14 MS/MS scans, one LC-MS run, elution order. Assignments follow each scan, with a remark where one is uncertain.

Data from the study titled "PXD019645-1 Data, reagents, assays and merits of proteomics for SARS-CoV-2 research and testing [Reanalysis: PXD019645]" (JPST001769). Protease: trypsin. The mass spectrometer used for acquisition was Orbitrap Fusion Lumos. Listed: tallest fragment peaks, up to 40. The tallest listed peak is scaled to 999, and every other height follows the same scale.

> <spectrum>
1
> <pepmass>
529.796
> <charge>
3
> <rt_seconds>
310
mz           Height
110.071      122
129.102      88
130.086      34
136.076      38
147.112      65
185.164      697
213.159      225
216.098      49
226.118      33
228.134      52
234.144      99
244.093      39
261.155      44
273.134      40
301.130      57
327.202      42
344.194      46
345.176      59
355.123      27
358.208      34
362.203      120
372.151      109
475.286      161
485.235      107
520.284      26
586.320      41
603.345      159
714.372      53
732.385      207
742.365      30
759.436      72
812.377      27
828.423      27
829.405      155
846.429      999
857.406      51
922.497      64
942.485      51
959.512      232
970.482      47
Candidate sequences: unknown
Neutral mass: 1586.366 Da

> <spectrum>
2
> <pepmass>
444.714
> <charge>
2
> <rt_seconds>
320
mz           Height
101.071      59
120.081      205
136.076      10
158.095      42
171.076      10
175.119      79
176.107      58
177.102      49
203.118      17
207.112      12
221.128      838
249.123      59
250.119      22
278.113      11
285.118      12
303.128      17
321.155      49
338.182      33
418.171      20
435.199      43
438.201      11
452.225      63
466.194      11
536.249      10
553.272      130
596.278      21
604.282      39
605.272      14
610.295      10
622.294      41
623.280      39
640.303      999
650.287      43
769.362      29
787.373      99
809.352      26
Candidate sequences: {"TFTYNSR": "25%", "anything else": "75%"}
Neutral mass: 887.413 Da
Fragment annotation: y1 (175.12), y5 (640.30), y6 (787.37), b2 (249.12), y1-NH3 (158.10), y5-H2O (622.29), y5-NH3 (623.28), y6-H2O (769.36), a2 (221.13), YN-CO internal (250.12), YN internal (278.11), TYNS internal (466.19), F immonium (120.08), Y immonium (136.08)

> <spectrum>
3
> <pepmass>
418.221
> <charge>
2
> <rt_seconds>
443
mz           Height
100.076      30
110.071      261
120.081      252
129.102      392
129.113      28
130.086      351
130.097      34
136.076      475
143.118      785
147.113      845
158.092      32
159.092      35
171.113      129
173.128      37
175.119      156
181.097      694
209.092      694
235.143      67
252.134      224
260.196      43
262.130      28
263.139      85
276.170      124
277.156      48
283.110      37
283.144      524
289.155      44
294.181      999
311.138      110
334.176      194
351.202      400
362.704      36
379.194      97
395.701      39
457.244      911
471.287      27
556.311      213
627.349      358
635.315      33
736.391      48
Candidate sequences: no peptide assigned
Neutral mass: 834.427 Da

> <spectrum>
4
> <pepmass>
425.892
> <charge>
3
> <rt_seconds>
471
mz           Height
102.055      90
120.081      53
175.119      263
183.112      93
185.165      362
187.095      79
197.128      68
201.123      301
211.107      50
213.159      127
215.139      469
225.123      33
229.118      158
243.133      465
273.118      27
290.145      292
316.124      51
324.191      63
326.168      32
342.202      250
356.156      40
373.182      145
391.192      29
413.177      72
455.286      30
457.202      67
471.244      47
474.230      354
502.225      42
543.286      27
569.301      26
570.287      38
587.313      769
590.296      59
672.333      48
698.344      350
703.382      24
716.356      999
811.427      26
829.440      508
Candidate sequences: no confident match
Neutral mass: 1274.654 Da

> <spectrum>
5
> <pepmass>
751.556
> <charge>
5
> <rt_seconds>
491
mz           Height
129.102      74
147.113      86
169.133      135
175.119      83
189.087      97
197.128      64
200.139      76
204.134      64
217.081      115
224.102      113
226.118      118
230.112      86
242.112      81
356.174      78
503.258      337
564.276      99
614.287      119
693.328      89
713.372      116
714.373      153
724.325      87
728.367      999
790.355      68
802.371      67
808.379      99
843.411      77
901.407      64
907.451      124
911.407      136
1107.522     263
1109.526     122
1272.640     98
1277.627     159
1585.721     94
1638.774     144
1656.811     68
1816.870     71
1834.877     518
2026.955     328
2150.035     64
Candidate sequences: no confident match
Neutral mass: 3752.744 Da

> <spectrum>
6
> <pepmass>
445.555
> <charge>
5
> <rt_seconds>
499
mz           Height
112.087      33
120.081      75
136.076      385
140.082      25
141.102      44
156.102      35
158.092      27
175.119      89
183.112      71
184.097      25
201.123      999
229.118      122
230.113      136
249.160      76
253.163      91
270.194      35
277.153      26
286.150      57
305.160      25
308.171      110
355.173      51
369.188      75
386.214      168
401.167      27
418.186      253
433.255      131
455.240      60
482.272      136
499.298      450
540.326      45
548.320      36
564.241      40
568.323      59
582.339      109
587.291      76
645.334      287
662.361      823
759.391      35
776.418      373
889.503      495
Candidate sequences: not identified
Neutral mass: 2222.739 Da

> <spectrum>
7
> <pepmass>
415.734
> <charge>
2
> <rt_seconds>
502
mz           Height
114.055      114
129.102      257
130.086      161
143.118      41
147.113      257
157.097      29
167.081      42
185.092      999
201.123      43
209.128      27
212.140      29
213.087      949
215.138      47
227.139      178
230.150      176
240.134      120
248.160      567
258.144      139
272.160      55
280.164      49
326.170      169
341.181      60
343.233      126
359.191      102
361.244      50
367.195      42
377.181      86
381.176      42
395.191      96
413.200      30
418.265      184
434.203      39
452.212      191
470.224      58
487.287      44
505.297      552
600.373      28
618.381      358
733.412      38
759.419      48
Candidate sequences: {"LDPSGTLK": "75%", "anything else": "25%"}
Neutral mass: 829.453 Da
Fragment annotation: y1 (147.11), y3 (361.24), y4 (418.27), y5 (505.30), y7^2+ (359.19), b3 (326.17), b4 (413.20), b5 (470.22), y1-H2O (129.10), y1-NH3 (130.09), y3-H2O (343.23), y5-H2O (487.29), b4-H2O (395.19), b5-H2O (452.21), a2 (201.12), GTL internal (272.16)

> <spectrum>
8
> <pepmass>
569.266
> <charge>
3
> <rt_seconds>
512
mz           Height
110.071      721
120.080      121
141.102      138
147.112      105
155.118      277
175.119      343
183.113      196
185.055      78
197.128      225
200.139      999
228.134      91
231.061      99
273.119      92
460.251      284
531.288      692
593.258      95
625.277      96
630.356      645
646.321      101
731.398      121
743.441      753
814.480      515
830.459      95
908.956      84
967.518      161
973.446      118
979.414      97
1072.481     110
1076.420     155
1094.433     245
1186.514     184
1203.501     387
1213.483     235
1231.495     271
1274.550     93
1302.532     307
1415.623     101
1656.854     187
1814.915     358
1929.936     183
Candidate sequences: unassigned
Neutral mass: 1704.776 Da

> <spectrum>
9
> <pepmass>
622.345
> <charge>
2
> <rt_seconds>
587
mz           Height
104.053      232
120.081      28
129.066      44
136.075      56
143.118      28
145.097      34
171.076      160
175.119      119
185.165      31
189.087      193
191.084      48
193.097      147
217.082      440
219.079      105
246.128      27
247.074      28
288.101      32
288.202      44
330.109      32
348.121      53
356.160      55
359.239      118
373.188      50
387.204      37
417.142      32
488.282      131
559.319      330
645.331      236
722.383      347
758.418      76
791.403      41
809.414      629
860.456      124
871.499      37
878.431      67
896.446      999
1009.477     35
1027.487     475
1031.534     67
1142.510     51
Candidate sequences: {"LVC[Carbamidomethyl]LLPSSQAR": "85%", "anything else": "15%"}
Matched intensity: 11% | Neutral mass: 1242.675 Da
Fragment annotation: y1 (175.12), y6 (645.33), y7 (758.42), y8 (871.50), y9 (1031.53), b3 (373.19), a2 (185.17)

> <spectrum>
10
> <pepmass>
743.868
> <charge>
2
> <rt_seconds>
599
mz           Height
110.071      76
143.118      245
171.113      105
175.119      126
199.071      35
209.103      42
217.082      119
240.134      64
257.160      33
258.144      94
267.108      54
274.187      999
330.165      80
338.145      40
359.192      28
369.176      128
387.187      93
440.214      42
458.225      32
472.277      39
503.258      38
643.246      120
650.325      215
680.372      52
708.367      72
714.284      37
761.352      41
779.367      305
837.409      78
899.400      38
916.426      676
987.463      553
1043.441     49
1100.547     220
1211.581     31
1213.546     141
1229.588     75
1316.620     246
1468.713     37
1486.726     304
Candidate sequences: none found
Neutral mass: 1485.721 Da

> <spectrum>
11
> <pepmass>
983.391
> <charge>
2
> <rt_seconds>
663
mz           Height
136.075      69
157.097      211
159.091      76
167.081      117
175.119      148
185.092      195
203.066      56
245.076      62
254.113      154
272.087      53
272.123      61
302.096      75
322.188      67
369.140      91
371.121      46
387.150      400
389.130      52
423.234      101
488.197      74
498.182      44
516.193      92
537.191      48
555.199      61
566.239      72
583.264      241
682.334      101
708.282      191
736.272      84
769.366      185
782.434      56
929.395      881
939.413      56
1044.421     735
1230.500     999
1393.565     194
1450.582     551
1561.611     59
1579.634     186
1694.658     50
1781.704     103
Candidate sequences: no confident match
Neutral mass: 1964.767 Da

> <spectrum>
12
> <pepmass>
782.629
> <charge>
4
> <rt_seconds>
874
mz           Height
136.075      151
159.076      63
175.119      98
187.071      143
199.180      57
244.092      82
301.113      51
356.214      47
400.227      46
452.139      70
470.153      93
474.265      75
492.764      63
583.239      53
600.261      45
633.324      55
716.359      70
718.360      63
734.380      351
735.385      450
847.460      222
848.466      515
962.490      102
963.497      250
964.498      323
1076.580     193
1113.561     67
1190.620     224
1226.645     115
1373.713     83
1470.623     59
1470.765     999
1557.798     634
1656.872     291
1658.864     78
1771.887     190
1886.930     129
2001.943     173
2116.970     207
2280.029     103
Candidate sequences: no reliable match
Neutral mass: 3126.487 Da

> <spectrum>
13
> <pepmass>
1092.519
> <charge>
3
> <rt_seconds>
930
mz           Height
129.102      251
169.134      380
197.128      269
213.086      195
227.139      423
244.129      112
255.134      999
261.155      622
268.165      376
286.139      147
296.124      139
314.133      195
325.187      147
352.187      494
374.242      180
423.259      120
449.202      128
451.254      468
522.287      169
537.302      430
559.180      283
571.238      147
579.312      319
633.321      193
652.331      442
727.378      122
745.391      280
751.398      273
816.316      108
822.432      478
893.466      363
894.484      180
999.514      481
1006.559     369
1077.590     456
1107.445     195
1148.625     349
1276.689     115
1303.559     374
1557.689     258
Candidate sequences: no reliable match
Neutral mass: 3274.535 Da

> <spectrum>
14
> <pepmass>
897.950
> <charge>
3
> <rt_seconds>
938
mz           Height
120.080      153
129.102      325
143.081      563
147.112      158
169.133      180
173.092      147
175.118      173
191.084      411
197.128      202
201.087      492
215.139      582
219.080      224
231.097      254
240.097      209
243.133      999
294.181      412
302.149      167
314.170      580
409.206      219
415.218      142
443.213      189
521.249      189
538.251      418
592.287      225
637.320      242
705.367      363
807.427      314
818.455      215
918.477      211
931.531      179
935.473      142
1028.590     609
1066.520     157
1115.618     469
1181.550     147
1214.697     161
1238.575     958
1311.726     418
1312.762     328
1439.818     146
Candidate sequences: none found
Neutral mass: 2690.828 Da